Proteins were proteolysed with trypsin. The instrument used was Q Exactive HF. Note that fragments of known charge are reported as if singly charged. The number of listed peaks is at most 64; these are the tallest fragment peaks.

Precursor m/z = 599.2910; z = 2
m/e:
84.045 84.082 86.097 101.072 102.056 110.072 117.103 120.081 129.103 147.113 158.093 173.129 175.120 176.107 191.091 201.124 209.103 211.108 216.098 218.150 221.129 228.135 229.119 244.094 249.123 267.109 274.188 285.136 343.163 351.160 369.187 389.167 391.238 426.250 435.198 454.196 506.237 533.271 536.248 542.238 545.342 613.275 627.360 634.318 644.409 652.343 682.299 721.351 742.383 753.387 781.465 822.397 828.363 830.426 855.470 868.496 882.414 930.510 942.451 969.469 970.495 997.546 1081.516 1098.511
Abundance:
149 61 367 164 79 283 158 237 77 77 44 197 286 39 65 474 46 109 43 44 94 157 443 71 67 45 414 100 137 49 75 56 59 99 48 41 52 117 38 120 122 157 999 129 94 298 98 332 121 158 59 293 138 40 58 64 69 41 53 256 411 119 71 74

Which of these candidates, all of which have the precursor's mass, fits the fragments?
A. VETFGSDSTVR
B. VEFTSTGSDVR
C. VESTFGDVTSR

VEFTSTGSDVR, labeled B.

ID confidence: secure
Matched peaks: 84.05 E-H2O immonium | 102.06 E immonium | 120.08 F immonium | 158.09 y1-NH3 | 175.12 y1 | 201.12 a2 | 211.11 b2-H2O | 229.12 b2 | 274.19 y2 | 533.27 y5 | 634.32 y6 | 721.35 y7 | 822.40 y8 | 969.47 y9 | 1098.51 y10